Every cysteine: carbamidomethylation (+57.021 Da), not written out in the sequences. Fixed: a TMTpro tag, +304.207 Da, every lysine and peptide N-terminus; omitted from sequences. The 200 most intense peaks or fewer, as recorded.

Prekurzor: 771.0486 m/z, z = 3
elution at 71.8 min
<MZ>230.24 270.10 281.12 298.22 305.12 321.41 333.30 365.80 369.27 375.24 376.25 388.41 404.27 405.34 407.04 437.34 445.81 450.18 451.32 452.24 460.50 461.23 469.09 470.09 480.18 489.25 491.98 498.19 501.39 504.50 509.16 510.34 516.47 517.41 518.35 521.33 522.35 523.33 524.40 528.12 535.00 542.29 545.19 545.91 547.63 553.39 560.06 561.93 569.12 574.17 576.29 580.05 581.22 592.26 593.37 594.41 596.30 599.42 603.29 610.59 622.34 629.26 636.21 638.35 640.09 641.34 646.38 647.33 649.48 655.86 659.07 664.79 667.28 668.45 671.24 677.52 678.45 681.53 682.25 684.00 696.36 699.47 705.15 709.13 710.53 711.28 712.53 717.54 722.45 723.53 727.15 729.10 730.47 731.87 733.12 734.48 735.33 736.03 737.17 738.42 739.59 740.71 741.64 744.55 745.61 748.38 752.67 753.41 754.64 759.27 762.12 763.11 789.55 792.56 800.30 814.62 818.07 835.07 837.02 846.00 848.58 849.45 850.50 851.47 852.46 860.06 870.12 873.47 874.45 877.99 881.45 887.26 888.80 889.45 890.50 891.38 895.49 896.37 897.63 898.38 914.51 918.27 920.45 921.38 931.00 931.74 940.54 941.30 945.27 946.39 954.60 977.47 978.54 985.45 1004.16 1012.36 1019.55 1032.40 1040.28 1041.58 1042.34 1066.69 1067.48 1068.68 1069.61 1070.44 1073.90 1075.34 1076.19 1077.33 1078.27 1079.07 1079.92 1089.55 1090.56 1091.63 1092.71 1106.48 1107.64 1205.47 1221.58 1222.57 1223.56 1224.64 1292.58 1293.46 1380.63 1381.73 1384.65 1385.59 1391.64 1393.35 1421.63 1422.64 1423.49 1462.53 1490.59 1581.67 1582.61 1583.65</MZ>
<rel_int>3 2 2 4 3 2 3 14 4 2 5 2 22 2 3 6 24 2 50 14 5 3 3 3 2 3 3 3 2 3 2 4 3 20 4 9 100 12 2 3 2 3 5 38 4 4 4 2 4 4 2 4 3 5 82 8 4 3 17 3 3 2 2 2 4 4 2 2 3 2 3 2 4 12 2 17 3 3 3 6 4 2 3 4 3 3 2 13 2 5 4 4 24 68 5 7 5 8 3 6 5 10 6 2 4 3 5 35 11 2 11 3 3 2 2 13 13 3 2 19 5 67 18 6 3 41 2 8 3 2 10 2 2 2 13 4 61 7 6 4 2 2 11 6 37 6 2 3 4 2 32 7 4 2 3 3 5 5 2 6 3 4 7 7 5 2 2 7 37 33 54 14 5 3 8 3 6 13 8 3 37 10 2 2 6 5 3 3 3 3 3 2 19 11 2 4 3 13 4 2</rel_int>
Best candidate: VLCGDAGEDAECHAAK
Confidence: very high
Modified residues: only the fixed ones; Molecular formula: C83[13C]14H157N23[15N]4O33S2; Mass error: +0.4 ppm; From protein: Importin-8 (IPO8, O15397); Taxon: Homo sapiens; Order taken from the database: none
Fragment matches: y4++ at 365.80; a1+ at 376.25; b1+ at 404.27; b1+ 13C at 405.34; y5++ or y9+++ at 445.81; y1+ at 451.32; y1+ 13C at 452.24; b2+ at 517.41; b2+ 13C at 518.35; y2+ at 522.35; y2+ 13C at 523.33; y13+++ or y7++ at 545.91; y3+ at 593.37; y3+ 13C at 594.41; y8++ at 603.29; b3+ at 677.52; b3+ 13C at 678.45; y4+ at 730.47; y11++ at 731.87; b4+ at 734.48; y13++ at 818.07; b5+ at 849.45; b5+ 13C at 850.50; b13++ at 860.06; y5+ at 890.50; y5+ 13C at 891.38; b14++ at 895.49; b6+ at 920.45; b6+ 13C at 921.38; b15++ at 931.00; y15++ at 954.60; b7+ at 977.47; b7+ 13C at 978.54; y6+ at 1019.55; y7+ at 1090.56; y7+ 13C at 1091.63; b8+ at 1106.48; b8+ 13C at 1107.64; b9+ at 1221.58; b9+ 13C at 1222.57; b10+ at 1292.58; b10+ 13C at 1293.46; y10+ at 1391.64; b11+ at 1421.63; b11+ 13C at 1422.64; b12+ at 1581.67; b12+ 13C at 1582.61

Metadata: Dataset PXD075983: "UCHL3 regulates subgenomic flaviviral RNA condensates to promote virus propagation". The sample analysed here came from Homo sapiens. The study asks which host proteins associate with Zika virus subgenomic flaviviral RNA (sfRNA) during infection. HEK293 cells expressing a BoxB-tagged sfRNA or a control RNA motif together with the BASU biotin ligase were infected with Zika virus or mock-infected, and biotinylated proteins were captured on streptavidin and quantified by isobaric-labelled LC-MS/MS. Recorded for this sample: strain: HEK293; material: streptavidin pulldown of cell lysate; extract: biotinylated proteins (BASU proximity labelling, streptavidin enrichment); mixed conditions: ZIKV sfRNA-BoxB or control RNA motif, Zika virus or mock infection. The sample was digested using trypsin. Run on Q Exactive HF, fragmented with CID. Fragments were measured at unit resolution, so match them within 0.5 m/z.